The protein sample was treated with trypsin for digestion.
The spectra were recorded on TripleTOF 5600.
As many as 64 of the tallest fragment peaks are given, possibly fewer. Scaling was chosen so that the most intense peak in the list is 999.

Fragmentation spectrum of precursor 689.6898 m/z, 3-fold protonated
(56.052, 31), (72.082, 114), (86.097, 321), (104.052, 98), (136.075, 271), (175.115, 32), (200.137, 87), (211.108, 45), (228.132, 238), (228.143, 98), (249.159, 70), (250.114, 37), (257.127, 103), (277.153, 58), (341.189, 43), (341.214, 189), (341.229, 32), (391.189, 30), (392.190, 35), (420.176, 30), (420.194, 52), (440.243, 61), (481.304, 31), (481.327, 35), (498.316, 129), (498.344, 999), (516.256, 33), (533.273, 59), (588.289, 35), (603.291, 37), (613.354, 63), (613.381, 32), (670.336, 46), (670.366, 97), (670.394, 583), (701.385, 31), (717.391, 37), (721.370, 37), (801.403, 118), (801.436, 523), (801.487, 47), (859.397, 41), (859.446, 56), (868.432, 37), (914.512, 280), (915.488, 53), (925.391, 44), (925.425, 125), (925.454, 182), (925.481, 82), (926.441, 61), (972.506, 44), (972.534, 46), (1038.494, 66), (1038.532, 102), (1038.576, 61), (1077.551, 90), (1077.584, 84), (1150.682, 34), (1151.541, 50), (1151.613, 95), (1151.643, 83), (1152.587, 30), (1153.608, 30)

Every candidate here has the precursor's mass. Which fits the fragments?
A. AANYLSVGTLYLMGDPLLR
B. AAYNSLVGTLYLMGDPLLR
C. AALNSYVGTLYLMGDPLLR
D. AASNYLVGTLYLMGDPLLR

AANYLSVGTLYLMGDPLLR, choice A. The b and y ion matches total 11 for A, 9 for B, 8 for C and 8 for D.

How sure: 99%
What each peak is:
| m/z | ion |
|---|---|
| 175.115 | y1 |
| 498.344 | y4 |
| 613.354 | y5 |
| 670.394 | y6 |
| 801.436 | y7 |
| 914.512 | y8 |
| 1077.584 | y9 |
| 257.127 | b3 |
| 420.194 | b4 |
| 533.273 | b5 |
| 1153.608 | b11 |
| 481.304 | y4-NH3 |
| 516.256 | b5-NH3 |
| 603.291 | b6-NH3 |
| 701.385 | b7-H2O |
| 859.446 | b9-H2O |
| 972.506 | b10-H2O |
| 392.190 | a4 |
| 249.159 | internal-YL-CO |
| 277.153 | internal-YL |
| 72.082 | imm. V |
| 86.097 | imm. L/I |
| 104.052 | imm. M |
| 136.075 | imm. Y |